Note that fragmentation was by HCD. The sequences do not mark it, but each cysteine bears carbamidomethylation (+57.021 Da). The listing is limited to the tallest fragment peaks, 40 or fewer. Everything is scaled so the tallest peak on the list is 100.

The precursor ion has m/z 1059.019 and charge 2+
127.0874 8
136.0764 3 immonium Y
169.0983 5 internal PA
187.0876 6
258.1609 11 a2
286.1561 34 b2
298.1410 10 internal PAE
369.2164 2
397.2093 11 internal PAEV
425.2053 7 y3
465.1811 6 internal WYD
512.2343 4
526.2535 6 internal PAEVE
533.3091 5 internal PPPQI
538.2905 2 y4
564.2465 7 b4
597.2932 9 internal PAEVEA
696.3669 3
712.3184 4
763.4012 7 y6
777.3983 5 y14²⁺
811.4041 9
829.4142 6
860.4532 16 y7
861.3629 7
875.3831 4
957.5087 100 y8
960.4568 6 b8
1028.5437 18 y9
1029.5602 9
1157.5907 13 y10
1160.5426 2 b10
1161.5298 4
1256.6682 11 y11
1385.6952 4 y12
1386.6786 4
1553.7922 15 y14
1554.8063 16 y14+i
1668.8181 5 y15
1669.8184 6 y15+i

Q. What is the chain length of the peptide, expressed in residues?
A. Its length is 18 residues.

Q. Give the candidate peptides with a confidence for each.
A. VWYDPAEVEAPPPQIYDK (0.99)

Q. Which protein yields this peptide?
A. Mitogen-activated protein kinase 10 (MAPK10, P53779), residues 361 to 378.